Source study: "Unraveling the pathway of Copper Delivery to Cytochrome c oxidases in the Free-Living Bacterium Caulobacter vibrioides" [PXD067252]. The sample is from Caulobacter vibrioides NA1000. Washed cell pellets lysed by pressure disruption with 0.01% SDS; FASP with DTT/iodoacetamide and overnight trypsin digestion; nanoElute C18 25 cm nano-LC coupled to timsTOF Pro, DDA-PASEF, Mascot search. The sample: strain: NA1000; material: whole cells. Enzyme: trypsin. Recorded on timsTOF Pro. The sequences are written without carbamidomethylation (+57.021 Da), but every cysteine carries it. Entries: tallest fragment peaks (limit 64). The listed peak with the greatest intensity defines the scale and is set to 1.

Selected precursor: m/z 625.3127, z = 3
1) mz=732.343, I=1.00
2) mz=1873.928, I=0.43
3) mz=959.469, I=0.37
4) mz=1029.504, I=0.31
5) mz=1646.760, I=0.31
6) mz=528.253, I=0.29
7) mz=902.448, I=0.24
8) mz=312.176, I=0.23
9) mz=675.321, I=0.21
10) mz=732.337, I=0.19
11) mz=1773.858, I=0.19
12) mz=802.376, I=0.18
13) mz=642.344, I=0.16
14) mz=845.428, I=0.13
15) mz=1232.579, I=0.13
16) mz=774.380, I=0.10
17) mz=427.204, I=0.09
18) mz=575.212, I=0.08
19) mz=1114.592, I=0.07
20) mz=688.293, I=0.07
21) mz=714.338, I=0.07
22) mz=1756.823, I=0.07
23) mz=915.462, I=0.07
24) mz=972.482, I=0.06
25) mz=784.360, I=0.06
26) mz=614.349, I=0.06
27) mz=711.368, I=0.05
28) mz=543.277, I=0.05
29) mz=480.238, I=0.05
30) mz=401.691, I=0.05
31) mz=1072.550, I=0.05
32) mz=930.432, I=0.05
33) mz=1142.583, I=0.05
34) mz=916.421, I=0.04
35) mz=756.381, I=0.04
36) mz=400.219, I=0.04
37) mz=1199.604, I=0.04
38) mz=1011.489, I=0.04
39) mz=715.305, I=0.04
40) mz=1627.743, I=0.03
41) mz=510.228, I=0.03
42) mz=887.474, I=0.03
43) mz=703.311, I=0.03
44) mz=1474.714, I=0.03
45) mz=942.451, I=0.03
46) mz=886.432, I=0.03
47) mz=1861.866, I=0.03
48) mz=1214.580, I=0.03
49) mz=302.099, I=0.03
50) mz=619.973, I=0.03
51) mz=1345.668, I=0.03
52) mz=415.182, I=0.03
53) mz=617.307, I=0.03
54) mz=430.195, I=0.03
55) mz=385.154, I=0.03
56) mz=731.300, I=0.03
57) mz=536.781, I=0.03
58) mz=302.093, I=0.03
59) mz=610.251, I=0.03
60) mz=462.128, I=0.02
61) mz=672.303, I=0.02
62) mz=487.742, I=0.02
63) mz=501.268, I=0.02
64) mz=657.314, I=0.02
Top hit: VKGDELCLGGIGFTDHR
Confidence in the match: near certain
Modifications: only the fixed ones; Formula: C80H128N24O26S; Calculated monoisotopic mass: 1872.9152 Da; Mass error: +0.6 ppm; Bond coverage: 13 of 16; Protein match: Alpha2 macroglobulin domain-containing extracellular protein (CCNA_03686, A0A0H3CDR9); Residues: 154-170; Organism: Caulobacter vibrioides; Residues the ladder does not order: V1-K2, G3-D4, H16-R17
Matched peaks:
int. GDE 302.099
y2 312.176
b4 400.219
b7^2 401.691
int. GDEL 415.182
y3 427.204
int. KGDE 430.195
y9^2 480.238
y4 528.253
y10^2 536.781
a6 614.349
b6 642.344
y5-H2O 657.314
y5 675.321
y6-H2O 714.338
y6 732.343
a7 774.380
b7-H2O 784.360
b7 802.376
y7 845.428
y8 902.448
b8 915.462
y9-NH3 942.451
y9 959.469
b9 972.482
b10-H2O 1011.489
b10 1029.504
y10 1072.550
a11 1114.592
b11 1142.583
b12 1199.604
y11-H2O 1214.580
y11 1232.579
y12 1345.668
y13 1474.714
y15 1646.760
parent 1873.928